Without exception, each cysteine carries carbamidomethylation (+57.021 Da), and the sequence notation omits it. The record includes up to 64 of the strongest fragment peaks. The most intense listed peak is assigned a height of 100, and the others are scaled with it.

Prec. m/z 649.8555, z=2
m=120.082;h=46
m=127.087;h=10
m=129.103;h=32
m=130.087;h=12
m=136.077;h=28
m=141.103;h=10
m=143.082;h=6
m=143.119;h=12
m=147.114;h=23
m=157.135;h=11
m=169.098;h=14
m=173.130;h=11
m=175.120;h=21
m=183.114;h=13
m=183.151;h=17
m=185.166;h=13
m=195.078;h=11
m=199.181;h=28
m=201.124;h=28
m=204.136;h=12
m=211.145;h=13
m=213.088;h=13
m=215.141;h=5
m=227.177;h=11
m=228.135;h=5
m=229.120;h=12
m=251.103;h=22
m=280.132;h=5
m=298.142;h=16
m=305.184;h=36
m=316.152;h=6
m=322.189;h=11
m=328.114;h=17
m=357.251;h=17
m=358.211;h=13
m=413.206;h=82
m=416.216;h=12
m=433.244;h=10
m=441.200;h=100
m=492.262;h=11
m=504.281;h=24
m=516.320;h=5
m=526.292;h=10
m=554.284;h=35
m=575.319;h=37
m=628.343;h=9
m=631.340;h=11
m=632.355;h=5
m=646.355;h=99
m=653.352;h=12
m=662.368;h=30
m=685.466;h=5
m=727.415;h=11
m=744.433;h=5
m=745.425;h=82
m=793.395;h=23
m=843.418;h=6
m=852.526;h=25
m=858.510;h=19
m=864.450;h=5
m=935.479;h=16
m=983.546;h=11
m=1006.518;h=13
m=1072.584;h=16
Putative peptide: [-17.0265]-QTDLLVAAAQTGK, almost certain, 99%
Modified residues: cyclisation to pyroglutamate on the N-terminus
Elemental formula: C56H95N15O20
Monoisotopic mass: 1297.6878 Da
Precursor error: +6.7 ppm
Bonds covered: 11 of 12
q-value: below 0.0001
Order not shown by the fragments: Q1-T2
Identified fragments: 129.103: y1-H2O; 130.087: y1-NH3; 143.082: int AA; 147.114: y1; 195.078: b2-H2O; 199.181: int LL-CO; 201.124: int DL-CO; 204.136: y2; 213.088: b2; 227.177: int LL; 229.120: int DL; 305.184: y3; 328.114: b3; 413.206: a4; 416.216: y4-NH3; 433.244: y4; 441.200: b4; 504.281: y5; 526.292: a5; 554.284: b5; 575.319: y6; 628.343: y7-H2O; 646.355: y7; 653.352: b6; 727.415: y8-H2O; 745.425: y8; 858.510: y9

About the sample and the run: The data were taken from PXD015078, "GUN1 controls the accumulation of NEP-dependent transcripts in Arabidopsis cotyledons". The origin of the sample is Arabidopsis thaliana. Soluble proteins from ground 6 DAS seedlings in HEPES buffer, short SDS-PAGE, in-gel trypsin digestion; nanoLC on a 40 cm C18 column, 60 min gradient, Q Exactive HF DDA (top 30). Sample conditions: strain: Col-0; genotype: wild type; material: seedlings (cotyledons); treatment: none (no lincomycin); time: 6 days after sowing; extract: soluble protein fraction. The digesting enzyme was trypsin.